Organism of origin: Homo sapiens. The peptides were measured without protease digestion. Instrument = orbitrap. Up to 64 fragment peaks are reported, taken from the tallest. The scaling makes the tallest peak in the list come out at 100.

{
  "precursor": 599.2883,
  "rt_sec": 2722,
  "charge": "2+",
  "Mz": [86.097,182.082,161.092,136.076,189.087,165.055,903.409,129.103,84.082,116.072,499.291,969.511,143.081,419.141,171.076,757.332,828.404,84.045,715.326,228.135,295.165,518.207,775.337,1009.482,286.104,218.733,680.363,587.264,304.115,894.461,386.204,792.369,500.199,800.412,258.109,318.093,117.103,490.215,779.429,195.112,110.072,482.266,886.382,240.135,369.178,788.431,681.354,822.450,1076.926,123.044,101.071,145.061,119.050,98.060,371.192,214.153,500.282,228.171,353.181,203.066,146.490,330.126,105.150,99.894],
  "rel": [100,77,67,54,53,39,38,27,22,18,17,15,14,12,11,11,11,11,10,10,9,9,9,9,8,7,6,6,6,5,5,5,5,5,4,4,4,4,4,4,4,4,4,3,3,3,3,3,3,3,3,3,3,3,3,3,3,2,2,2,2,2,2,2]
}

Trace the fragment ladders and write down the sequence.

Given a precursor m/z of 599.2883 and a charge of 2+, the neutral mass equals 1196.562 Da.

We read the y series from the C-terminus, starting from water plus a proton (19.018):
y1 182.082: +163.064 = Y
y2 295.165: +113.083 = L/I
y? 680.363: +385.198 = residues left unassigned
y? 779.429: +99.066 = V
y? 894.461: +115.032 = D
y? 1009.482: +115.021 = D
Difference between MH+ and the last y ion: 188.09 = maybe S + T; order not shown

Reading from the N-terminal end, the b series starts at a proton (1.007):
b2 189.087: +188.080 = maybe G + M, or S + T; order not shown
b3 304.115: +115.028 = D
b4 419.141: +115.026 = D
b5 518.207: +99.066 = V
b7 775.337: +257.130 = maybe A + W, or E + K, or R + T; order not shown
b8 903.409: +128.072 = Q
The whole peptide (MH+ - H2O) lies 276.15 above the last b ion, matching maybe L/I + Y; order not shown

Putting the steps together: [gap 188.080]DDV[gap 257.130]QLY. This is not a full sequence. Read L as L or I.

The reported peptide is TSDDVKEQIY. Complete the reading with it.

Gap 188.080 -> TS (188.080)
Gap 257.130 -> KE (257.138)
Peptide mass: 1196.556 Da (calculated).

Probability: 0.99
Annotation:
  84.05 imm E-H2O
  84.08 imm K-NH3
  86.10 imm L/I
  101.07 imm Q
  136.08 imm Y
  161.09 a2
  171.08 b2-H2O
  182.08 y1
  189.09 b2
  203.07 internal-SD
  228.17 internal-VK
  258.11 internal-EQ
  286.10 b3-H2O
  295.17 y2
  304.12 b3
  318.09 internal-SDD
  353.18 internal-EQI-H2O
  371.19 internal-EQI
  386.20 internal-KEQ
  419.14 b4
  490.22 a5
  499.29 internal-KEQI
  500.20 b5-H2O
  518.21 b5
  680.36 y5
  757.33 b7-H2O
  775.34 b7
  779.43 y6
  886.38 b8-NH3
  894.46 y7
  903.41 b8
  1009.48 y8